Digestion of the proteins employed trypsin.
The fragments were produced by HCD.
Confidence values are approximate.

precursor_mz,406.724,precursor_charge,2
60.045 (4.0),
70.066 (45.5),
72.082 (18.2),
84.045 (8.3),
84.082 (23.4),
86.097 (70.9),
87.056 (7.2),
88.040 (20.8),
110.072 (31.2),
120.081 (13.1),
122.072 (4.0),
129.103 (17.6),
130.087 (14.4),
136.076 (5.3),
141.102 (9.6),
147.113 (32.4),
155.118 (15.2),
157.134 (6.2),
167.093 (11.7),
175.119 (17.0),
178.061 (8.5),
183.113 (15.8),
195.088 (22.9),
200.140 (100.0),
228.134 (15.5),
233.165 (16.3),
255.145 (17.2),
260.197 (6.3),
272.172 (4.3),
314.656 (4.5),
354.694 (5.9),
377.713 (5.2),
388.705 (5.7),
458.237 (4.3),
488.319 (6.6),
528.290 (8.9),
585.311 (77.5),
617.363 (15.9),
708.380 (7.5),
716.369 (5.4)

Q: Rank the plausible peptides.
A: NIGGGAAPR (almost certain)

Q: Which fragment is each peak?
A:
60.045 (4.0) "?",
70.066 (45.5) "imm P",
72.082 (18.2) "?",
84.045 (8.3) "?",
84.082 (23.4) "?",
86.097 (70.9) "imm L/I",
87.056 (7.2) "a1",
88.040 (20.8) "?",
110.072 (31.2) "?",
120.081 (13.1) "?",
122.072 (4.0) "?",
129.103 (17.6) "?",
130.087 (14.4) "?",
136.076 (5.3) "?",
141.102 (9.6) "?",
147.113 (32.4) "?",
155.118 (15.2) "?",
157.134 (6.2) "?",
167.093 (11.7) "?",
175.119 (17.0) "y1",
178.061 (8.5) "?",
183.113 (15.8) "?",
195.088 (22.9) "?",
200.140 (100.0) "a2",
228.134 (15.5) "b2",
233.165 (16.3) "?",
255.145 (17.2) "y2-NH3",
260.197 (6.3) "?",
272.172 (4.3) "y2",
314.656 (4.5) "?",
354.694 (5.9) "?",
377.713 (5.2) "?",
388.705 (5.7) "?",
458.237 (4.3) "?",
488.319 (6.6) "?",
528.290 (8.9) "y6",
585.311 (77.5) "y7",
617.363 (15.9) "?",
708.380 (7.5) "?",
716.369 (5.4) "?"

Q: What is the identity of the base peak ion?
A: The ion observed at m/z 200.140 is a2. It represents the first 2 residues (NI), charge 1+, minus CO.

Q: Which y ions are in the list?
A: y1, y2, y6 and y7.

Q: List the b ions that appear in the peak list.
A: b2.

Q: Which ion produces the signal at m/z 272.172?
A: At m/z 272.172 the ion is y2, which denotes the last 2 residues (PR), charge 1+.